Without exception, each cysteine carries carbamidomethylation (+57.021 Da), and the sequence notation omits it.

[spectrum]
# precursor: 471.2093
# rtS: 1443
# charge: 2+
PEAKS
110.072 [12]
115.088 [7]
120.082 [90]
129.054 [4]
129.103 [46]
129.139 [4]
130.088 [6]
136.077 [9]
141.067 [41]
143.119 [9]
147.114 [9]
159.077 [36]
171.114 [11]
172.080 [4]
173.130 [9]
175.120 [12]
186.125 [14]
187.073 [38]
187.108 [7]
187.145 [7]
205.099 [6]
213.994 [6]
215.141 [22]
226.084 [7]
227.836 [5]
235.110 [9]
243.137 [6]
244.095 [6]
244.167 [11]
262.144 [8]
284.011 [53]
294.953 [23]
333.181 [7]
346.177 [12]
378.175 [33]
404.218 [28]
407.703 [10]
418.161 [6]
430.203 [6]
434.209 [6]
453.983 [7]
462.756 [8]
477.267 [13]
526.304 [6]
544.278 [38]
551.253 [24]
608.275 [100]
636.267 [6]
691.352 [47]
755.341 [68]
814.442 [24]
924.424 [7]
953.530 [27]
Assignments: F immonium (120.082), y1-H2O (129.103), y1-NH3 (130.088), y1 (147.114), a2 (159.077), b2 (187.073), int(FG) (205.099), y2 (262.144), y3 (333.181), y7-CH4SO^2 (346.177), y7^2 (378.175), y4 (404.218), y6-CH4SO (544.278), y5 (551.253), y6 (608.275), y7 (755.341)
Peptide call: ADFGM(+15.99)AADK (very high)
Bonds covered: 7 of 8; Species: Homo sapiens; Precursor neutral mass: 940.404 Da

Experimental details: The origin of the sample is Homo sapiens. Ions fragmented via HCD.